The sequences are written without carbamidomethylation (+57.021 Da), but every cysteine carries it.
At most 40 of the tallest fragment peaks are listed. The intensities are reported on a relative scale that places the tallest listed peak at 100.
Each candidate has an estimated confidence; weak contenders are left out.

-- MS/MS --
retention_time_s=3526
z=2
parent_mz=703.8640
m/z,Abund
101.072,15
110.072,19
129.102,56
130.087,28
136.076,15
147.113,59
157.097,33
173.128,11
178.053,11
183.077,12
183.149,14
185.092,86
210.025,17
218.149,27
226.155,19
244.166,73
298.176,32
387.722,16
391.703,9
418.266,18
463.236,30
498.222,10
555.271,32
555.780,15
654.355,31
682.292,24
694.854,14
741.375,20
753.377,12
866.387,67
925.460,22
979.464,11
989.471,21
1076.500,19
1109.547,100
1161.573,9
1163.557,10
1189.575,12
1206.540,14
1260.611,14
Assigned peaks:
| m/z | ion |
|---|---|
| 129.10 | y1-H2O |
| 130.09 | y1-NH3 |
| 136.08 | imm(Y) |
| 147.11 | y1 |
| 218.15 | y2 |
| 418.27 | y4 |
| 654.36 | b6 |
| 694.85 | prec-H2O++ |
| 753.38 | y7 |
| 989.47 | b9 |
| 1076.50 | b10 |
| 1189.58 | b11 |
| 1260.61 | b12 |
Possible identities:
* RTLPADYGDSLAK | 90%
Mods: none; Chemical formula: C61H99N17O21; Calculated monoisotopic mass: 1405.7201 Da; Precursor mass error: -4.8 ppm; Explained intensity: 31%; Backbone bonds with an ion: 5 of 12; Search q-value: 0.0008; Protein: Upstream-binding protein 1 (UBP1, Q9NZI7); Observed mass: 1405.713 Da

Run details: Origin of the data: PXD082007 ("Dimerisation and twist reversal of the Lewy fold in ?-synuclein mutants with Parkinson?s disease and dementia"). Source organism: Homo sapiens. Conditions of this sample: material: brain; extract: sarkosyl-insoluble fraction; clinical group: Parkinson's disease; method: label-free LC-MS/MS, Q Exactive Plus. The digestion used trypsin. Fragmentation mode: HCD.